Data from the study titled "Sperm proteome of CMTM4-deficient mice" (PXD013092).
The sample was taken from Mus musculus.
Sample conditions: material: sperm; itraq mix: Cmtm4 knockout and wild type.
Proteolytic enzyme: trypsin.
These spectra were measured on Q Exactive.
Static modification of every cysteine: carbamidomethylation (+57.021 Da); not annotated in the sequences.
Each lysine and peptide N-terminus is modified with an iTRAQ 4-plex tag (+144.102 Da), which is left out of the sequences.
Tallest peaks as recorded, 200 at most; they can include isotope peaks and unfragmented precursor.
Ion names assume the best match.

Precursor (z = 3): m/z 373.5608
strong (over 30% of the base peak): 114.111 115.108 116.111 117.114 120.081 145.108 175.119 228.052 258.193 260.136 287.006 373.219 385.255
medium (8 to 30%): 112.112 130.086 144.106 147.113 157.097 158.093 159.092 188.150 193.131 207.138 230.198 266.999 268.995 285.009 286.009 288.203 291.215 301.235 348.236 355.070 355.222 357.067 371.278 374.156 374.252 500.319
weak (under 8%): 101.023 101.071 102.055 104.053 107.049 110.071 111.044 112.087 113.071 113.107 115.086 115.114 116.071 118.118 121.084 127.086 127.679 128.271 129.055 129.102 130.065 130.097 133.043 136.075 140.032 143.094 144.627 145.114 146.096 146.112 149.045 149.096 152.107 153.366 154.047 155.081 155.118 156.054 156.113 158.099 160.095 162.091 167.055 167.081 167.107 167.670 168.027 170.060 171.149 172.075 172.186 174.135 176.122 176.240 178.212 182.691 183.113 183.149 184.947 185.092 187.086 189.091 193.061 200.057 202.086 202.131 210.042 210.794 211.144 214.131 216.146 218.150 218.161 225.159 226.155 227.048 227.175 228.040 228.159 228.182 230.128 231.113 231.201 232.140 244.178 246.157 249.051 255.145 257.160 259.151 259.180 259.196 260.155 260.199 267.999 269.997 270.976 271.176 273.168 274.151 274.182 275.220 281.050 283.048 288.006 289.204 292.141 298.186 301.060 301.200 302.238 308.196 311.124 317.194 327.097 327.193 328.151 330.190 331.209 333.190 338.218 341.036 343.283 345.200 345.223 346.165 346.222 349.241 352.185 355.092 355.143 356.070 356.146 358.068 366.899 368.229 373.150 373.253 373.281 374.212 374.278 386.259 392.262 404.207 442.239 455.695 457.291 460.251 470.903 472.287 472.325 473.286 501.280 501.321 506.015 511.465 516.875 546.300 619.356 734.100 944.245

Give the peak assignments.
175.119 y1, 288.203 y2, 385.255 y3, 193.131 y3²⁺, 472.287 y4, 619.356 y5, 258.193 b1, 371.278 b2, 500.319 b3, 158.093 y1-NH3, 271.176 y2-NH3, 368.229 y3-NH3, 230.198 a1, 343.283 a2, 472.325 a3, 102.055 Imm-E, 112.087 Imm-R-NH3, 120.081 Imm-F, 145.108 cleaved tag, 114.111 reporter ion, 115.108 reporter ion, 115.114 reporter ion, 116.111 reporter ion, 117.114 reporter ion, 118.118 reporter ion+i, 121.084 Imm-F+i, 146.112 cleaved tag+i, 176.122 y1+i, 231.201 a1+i, 259.196 b1+i, 260.199 b1+2i, 289.204 y2+i, 386.259 y3+i, 473.286 y4+i, 501.321 b3+i

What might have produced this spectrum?
LIEFSPLR
Reliability: 0.99
Also possible: -

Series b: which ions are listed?
b1, b2 and b3.

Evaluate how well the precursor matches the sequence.
That is an error of -1.0 ppm, since the calculated m/z is 373.5612.

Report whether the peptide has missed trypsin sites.
Missed cleavages: none.